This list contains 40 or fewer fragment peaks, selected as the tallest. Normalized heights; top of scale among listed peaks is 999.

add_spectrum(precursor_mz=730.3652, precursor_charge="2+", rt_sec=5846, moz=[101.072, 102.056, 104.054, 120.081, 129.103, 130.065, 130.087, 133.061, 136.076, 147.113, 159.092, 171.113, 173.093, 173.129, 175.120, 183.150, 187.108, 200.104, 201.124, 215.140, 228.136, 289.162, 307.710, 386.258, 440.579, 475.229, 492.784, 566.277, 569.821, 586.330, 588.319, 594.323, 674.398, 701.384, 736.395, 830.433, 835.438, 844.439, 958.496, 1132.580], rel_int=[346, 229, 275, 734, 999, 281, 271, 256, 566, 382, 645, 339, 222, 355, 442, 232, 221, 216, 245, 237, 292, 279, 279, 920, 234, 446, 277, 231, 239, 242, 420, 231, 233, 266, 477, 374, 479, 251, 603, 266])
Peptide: WSEVQEILGEGGR (near certain, 99%)
Mods: none
Calculated mass: 1458.7103 Da
Mass error: +3.8 ppm
Intensity explained: 28%
Bond coverage: 7 of 12
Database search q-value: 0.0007
Fragment assignments:
* 159.092 = imm(W)
* 958.496 = y(9)+
* 475.229 = y(5)+
* 175.120 = y(1)+
* 588.319 = y(6)+
* 830.433 = y(8)+
* 101.072 = imm(Q)
* 289.162 = y(3)+
* 701.384 = y(7)+
* 102.056 = imm(E)

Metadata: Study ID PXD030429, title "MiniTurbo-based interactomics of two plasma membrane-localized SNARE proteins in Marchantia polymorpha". Species: Marchantia polymorpha. Streptavidin or Myc-Trap pulldown, on-bead trypsin digestion, stage-tip desalting; nanoLC C18 (EASY-nLC) coupled to Q Exactive (Plus), DDA Top10/Top15 HCD. Cleaved with trypsin. MS/MS on Q Exactive, fragmentation by HCD.